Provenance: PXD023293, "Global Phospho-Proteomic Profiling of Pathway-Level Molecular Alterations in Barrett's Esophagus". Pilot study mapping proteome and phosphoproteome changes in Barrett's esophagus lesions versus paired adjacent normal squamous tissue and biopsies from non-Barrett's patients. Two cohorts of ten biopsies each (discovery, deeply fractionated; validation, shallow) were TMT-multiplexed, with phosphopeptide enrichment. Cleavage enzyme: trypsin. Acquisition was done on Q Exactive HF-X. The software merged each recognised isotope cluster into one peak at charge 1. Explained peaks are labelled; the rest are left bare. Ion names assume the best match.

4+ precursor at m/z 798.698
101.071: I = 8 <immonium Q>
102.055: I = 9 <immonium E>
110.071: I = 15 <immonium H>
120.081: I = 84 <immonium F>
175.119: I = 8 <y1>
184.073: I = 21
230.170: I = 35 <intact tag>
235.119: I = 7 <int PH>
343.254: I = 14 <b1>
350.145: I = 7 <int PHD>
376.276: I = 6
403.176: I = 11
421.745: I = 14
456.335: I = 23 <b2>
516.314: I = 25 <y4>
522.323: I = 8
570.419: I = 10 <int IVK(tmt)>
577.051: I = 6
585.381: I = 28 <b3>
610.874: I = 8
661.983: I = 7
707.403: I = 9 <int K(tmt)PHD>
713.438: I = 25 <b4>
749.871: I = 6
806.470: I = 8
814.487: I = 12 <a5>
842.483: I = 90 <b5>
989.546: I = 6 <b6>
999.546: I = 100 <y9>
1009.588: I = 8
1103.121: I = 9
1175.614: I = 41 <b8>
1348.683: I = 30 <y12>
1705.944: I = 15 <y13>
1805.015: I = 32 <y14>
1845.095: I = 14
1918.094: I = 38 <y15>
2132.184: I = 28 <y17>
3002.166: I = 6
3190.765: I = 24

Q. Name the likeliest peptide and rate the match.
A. (tmt)-LLEQEFADVIVK(tmt)PHDPATVDEVLR (confidence 99%)

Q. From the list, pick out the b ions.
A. b1, b2, b3, b4, b5, b6 and b8.

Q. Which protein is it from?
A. Cornulin (CRNN, Q9UBG3), residues 36 to 59.

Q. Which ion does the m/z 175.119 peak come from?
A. The ion y1 accounts for m/z 175.119: the last residue (R), charge 1+.

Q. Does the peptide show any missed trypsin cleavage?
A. There are none.